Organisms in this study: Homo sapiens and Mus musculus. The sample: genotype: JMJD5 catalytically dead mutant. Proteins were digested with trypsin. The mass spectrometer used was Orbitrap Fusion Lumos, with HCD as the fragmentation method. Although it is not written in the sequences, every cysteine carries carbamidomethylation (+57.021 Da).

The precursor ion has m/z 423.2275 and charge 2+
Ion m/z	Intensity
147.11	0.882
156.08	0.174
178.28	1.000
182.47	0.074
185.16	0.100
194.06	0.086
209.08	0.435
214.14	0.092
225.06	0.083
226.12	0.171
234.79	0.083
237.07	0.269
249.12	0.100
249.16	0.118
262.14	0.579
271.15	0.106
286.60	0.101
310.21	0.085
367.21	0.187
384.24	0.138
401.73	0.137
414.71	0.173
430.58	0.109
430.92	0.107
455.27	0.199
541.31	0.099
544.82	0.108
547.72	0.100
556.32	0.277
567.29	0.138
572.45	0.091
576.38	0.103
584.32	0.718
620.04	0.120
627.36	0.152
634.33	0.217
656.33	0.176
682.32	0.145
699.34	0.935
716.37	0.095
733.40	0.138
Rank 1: (+43.01)-ARLAEDK
Est. probability: 85%
Monoisotopic mass: 844.4403 Da | Precursor mass error: +0.2 ppm | Backbone bonds with an ion: 5 of 6 | Observed mass: 844.440 Da
Fragment matches: y1 = 147.11; y2 = 262.14; b2 = 271.15; b3-17 = 367.21; b3 = 384.24; p-17(2+) = 414.71; b4 = 455.27; a5 = 556.32; b5-17 = 567.29; b5 = 584.32; b6-17 = 682.32; b6 = 699.34